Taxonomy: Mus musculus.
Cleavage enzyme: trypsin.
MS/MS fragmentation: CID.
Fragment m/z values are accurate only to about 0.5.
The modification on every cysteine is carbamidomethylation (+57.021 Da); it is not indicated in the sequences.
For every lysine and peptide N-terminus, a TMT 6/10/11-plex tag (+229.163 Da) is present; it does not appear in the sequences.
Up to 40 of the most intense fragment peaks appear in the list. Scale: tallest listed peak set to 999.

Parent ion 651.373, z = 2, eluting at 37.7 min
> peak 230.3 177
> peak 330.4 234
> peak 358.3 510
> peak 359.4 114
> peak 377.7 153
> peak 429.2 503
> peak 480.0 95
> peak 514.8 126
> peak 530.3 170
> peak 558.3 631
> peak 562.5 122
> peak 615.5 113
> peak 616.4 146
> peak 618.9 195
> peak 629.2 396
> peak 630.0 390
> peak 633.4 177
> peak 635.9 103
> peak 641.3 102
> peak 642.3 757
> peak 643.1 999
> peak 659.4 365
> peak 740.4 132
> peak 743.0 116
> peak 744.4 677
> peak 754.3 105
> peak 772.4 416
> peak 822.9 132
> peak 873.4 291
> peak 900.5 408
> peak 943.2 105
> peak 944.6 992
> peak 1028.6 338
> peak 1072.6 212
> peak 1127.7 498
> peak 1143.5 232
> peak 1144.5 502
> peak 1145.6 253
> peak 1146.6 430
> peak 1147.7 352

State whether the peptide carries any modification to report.
The answer is no.

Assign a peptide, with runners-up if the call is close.
QAETLQQVR (0.99)

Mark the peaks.
744.4 = y6 | 873.4 = y7 | 944.6 = y8 | 358.3 = b1 | 429.2 = b2 | 558.3 = b3 | 659.4 = b4 | 772.4 = b5 | 900.5 = b6 | 1028.6 = b7 | 1127.7 = b8 | 641.3 = b4-H2O | 754.3 = b5-H2O | 330.4 = a1 | 530.3 = y4 or a3 | 642.3 = parent-H2O 2+ | 359.4 = b1 isotope

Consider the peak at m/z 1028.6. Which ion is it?
m/z 1028.6 is labelled b7, which refers to the first 7 residues (QAETLQQ), charge 1+.

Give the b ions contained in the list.
b1, b2, b3, b4, b5, b6, b7 and b8.

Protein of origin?
Rab GTPase-binding effector protein 2 (Rabep2, Q91WG2), residues 529 to 537.

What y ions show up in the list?
y6, y7 and y8.